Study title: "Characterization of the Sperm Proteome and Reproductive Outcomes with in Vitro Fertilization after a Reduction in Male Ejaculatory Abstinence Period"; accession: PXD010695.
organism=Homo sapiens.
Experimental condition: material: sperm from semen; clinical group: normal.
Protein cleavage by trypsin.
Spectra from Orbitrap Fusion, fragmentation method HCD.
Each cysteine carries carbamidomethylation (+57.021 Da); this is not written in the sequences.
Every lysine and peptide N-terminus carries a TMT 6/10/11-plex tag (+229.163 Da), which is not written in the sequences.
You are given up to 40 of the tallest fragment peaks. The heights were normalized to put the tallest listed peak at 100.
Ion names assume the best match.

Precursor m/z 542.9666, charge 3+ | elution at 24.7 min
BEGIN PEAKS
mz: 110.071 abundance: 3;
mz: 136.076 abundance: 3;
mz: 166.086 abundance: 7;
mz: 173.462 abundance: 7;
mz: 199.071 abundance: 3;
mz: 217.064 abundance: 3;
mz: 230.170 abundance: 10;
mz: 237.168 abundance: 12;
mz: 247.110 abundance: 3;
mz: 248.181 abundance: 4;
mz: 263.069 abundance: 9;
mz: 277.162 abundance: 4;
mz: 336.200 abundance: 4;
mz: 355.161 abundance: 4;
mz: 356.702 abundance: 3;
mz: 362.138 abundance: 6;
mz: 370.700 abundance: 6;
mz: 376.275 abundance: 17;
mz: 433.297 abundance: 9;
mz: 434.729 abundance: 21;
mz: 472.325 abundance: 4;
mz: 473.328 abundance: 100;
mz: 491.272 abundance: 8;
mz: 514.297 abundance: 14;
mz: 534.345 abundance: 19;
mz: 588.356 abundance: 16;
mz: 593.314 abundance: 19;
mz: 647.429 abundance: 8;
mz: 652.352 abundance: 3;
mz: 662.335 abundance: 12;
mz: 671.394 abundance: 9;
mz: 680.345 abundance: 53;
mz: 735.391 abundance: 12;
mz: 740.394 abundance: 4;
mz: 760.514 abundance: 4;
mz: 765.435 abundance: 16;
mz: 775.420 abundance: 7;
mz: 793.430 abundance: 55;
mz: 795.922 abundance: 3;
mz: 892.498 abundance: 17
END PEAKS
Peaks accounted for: 230.170 whole tag, 237.168 y2++, 247.110 internal VM(ox), 263.069 internal M(ox)D, 362.138 internal VM(ox)D, 376.275 y1, 473.328 y2, 588.356 y3, 593.314 b3, 652.352 a4, 662.335 b4-H2O, 671.394 y4-CH4SO, 680.345 b4, 735.391 y4, 765.435 a5, 775.420 b5-H2O, 793.430 b5, 892.498 b6
Leading candidate: TFDSIVM(ox)DPK
Assignment confidence: almost certain, 99%
Next best: none
Formula: C67[13C]8H121N13[15N]2O22S
Precursor mass error: +2.4 ppm
Share of listed intensity explained: 72%
Bond coverage: 7 of 9